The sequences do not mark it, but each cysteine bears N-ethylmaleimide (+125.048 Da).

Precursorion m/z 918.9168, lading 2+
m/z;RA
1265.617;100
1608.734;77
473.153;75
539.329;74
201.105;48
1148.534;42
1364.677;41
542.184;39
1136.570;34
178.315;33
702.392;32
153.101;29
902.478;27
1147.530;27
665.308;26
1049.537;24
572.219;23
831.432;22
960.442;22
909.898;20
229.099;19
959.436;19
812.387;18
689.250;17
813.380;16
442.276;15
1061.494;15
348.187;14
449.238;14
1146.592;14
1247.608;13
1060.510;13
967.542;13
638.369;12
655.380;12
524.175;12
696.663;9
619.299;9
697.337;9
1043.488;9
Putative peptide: PM[Oxidation]CVESFAEYPPLGR
ID confidence: fairly high, 90%
Runners-up: P[Oxidation]MCVESFAEYPPLGR (very low, 5%)
Formula: C82H121N19O25S2; Cleavages seen: 9 of 14; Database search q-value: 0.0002
Assignments for the first candidate:
442.276  y4
473.153  b3
539.329  y5
572.219  b4
702.392  y6
831.432  y7
902.478  y8
1049.537  y9
1136.570  y10
1247.608  y11-H2O
1265.617  y11
1364.677  y12

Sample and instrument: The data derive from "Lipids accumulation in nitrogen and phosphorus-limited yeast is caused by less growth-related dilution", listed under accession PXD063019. Species in the dataset: Yarrowia lipolytica and Rhodotorula toruloides. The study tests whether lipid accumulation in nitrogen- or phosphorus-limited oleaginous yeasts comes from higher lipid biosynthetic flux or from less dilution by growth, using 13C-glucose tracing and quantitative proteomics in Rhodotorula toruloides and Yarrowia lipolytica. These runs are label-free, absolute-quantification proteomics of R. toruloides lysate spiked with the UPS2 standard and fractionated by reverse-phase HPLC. Experimental condition: strain: IFO0880; material: cells; method: label-free data-dependent acquisition, Orbitrap Fusion Lumos. Protease: trypsin. Precursors were fragmented using HCD.